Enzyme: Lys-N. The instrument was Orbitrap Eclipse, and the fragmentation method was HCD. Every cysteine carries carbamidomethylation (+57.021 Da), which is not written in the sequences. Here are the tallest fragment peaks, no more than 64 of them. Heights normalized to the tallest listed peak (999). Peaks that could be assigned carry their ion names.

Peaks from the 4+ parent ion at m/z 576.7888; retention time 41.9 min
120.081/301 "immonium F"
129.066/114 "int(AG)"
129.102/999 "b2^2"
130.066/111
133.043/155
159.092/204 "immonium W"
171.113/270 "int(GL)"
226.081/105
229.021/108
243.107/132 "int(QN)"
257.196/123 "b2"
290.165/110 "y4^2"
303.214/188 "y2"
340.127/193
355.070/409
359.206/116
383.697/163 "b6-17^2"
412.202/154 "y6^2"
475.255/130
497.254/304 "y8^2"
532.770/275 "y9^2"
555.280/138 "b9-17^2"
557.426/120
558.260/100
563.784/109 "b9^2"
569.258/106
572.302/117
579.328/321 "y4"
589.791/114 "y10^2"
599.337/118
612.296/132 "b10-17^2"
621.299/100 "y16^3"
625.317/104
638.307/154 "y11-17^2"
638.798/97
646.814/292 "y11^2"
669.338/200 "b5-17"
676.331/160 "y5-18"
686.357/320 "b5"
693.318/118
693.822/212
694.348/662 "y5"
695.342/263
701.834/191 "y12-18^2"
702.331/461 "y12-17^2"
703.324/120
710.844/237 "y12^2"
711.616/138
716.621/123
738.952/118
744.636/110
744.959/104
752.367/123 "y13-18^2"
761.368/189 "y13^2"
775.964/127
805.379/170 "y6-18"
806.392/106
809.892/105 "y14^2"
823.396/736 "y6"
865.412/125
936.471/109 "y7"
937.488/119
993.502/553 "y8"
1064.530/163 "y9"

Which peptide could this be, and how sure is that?
KKWENPTQNNAGLEDFERK
Confidence: 99%
Also possible: none

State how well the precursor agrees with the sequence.
We calculate m/z 576.7896, so the error is -1.5 ppm.

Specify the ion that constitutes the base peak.
mz=129.102; ion=b2^2; description=the first 2 residues (KK), charge 2+